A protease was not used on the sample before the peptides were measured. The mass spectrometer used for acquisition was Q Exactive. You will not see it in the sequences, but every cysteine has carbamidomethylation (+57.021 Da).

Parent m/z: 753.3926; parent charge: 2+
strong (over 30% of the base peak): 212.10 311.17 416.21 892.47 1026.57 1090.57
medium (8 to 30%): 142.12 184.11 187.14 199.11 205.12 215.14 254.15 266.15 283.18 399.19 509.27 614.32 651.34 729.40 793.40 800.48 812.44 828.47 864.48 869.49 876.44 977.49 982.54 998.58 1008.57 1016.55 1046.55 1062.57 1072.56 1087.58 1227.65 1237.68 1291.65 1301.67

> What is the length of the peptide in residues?
14 residues in total.

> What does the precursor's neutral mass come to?
The neutral mass is 1504.771 Da, from (m/z − 1.00728) × 2.

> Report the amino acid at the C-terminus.
Serine [S].

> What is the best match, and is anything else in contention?
1. LTGM(ox)AFRVPTPNVS 99%

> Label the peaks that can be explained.
internal-PN 212.10
b10 1090.57
y4 416.21
internal-PNV 311.17
b8 892.47
b10-CH4SO 1026.57
a8 864.48
b7 793.40
y12-CH4SO 1227.65
b12 1301.67
y9 1016.55
y10 1087.58
y8 869.49
b7-CH4SO 729.40
y4-NH3 399.19
b12-CH4SO 1237.68
a2 187.14
a10 1062.57
b8-CH4SO 828.47
b3-H2O 254.15
b12++ 651.34
internal-PN-CO 184.11
y6 614.32
internal-PTPNV 509.27
y2 205.12
b10-H2O 1072.56
b2 215.14
y12 1291.65
internal-PT 199.11

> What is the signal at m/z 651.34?
m/z 651.34 is labelled b12++, which refers to the first 12 residues (LTGMAFRVPTPN), charge 2+.